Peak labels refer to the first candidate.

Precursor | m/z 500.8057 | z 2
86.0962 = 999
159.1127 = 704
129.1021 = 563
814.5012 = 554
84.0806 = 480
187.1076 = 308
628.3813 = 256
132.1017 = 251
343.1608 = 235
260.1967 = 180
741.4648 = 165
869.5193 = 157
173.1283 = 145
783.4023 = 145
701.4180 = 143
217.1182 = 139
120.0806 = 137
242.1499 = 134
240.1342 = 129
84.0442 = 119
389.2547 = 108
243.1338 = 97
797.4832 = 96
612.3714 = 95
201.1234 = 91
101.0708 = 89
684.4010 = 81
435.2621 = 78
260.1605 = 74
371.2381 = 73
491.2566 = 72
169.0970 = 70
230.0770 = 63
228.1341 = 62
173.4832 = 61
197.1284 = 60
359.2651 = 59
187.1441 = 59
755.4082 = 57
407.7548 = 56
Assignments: immonium L/I (86.0962), a2 (159.1127), y7 (814.5012), immonium K-NH3 (84.0806), b2 (187.1076), y1 (132.1017), internal LND (343.1608), y2 (260.1967), y6 (701.4180), y7-NH3 (797.4832), b8^2 (435.2621), b2-H2O (169.0970), internal ND (230.0770), internal LN (228.1341), y3 (359.2651), y7^2 (407.7548)
Peptide: SVLNDIVKI
Match probability: 0.99
PTMs: none; Elemental formula: C45H81N11O14; Mass error: +0.4 ppm; Explained intensity: 58%; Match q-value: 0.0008; From protein: SCAN domain-containing protein 3 (SCAND3, Q6R2W3); Location: 1017-1025; Neutral mass: 999.597 Da; Residues the ladder does not order: S1-V2, N4-I6
Likely also present: KIFPAALQL [z=2] - y2 (260.1605), b3 (389.2547), y6 (612.3714), b6 (628.3813), b7 (741.4648), b8 (869.5193)

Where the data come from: Sample species: Homo sapiens. Measurement was carried out with no protease digestion. Acquisition: HCD on Orbitrap Fusion.